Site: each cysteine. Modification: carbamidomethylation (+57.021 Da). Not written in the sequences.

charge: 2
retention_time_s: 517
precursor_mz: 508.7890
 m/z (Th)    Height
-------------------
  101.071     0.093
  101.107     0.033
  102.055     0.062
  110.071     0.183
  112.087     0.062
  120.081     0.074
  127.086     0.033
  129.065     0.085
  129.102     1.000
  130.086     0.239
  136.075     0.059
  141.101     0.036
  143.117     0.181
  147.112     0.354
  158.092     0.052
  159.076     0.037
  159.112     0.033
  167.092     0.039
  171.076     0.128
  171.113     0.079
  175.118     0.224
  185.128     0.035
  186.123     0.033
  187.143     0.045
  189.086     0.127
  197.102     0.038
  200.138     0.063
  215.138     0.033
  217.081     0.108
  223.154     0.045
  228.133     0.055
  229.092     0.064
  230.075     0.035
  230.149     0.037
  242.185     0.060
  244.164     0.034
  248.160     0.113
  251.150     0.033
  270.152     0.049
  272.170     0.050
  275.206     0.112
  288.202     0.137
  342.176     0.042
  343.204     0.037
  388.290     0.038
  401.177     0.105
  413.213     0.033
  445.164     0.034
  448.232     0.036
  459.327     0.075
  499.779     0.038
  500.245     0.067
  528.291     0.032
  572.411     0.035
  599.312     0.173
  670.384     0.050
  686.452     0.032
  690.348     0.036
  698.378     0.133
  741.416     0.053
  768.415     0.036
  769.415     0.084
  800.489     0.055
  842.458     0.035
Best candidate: TDNNIALKK, probability 99%
Modified residues: none; Molecular formula: C43H77N13O15; Theoretical neutral mass: 1015.5662 Da; Cleavages seen: 7 of 8; Stretches of unproven order: T1-D2
Labelled peaks:
m/z 147.112: y1
m/z 275.206: y2
m/z 388.290: y3
m/z 459.327: y4
m/z 572.411: y5
m/z 686.452: y6
m/z 800.489: y7
m/z 217.081: b2
m/z 445.164: b4
m/z 129.102: y1-H2O
m/z 130.086: y1-NH3
m/z 189.086: a2
m/z 499.779: precursor-H2O^2
m/z 342.176: NNI internal
m/z 413.213: NNIA internal
m/z 101.107: imm K

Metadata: Proteolytic enzyme: trypsin. Mass spectrometer: Q Exactive HF. Fragmentation method: HCD.